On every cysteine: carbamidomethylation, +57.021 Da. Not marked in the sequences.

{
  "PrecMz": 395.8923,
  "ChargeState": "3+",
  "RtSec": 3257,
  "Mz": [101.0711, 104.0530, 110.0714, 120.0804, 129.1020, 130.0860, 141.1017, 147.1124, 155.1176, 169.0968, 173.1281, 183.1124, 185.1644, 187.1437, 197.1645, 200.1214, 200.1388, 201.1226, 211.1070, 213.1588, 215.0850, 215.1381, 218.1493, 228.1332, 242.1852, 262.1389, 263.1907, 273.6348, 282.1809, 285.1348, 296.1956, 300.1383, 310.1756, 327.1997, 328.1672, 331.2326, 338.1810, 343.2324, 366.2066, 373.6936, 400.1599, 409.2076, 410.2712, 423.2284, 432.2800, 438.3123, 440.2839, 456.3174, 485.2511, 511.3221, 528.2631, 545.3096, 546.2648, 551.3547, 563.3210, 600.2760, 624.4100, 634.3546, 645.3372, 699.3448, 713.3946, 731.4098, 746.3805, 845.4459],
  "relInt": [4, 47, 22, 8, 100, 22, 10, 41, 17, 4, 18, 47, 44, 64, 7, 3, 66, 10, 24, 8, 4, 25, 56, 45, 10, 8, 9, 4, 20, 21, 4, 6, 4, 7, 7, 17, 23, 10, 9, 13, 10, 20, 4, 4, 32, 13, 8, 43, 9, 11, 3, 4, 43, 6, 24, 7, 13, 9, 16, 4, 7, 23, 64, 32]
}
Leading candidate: LNLVTVHFDK
Probability: 0.99
Elemental formula: C55H88N14O15
Calculated monoisotopic mass: 1184.6554 Da
Error: -0.2 ppm
Intensity explained: 46%
Backbone bonds with an ion: 8 of 9
From protein: Coiled-coil domain-containing protein 63 (CCDC63, Q8NA47)
Position in protein: 161-170
Stretches of unproven order: L1-N2
Interpreted peaks: immonium H (110.07), immonium F (120.08), y1-H2O (129.10), y1-NH3 (130.09), y1 (147.11), a2 (200.14), b2-NH3 (211.11), b2 (228.13), y2 (262.14), y4++ (273.63), internal-NLV (327.20), internal-TVH (338.18), y6++ (373.69), internal-HFD (400.16), y3 (409.21), y7++ (423.23), b4 (440.28), internal-TVHF (485.25), y4 (546.26), y5 (645.34), y6 (746.38), y7 (845.45)

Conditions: Organism(s): Homo sapiens. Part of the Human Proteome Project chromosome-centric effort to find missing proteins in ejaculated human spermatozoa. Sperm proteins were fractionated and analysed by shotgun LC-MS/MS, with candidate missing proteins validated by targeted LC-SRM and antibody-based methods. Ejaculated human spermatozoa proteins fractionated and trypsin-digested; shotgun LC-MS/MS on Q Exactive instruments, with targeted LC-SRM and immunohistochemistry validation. Sample conditions: material: ejaculated spermatozoa. The digestion used trypsin. Peptides were fragmented with HCD.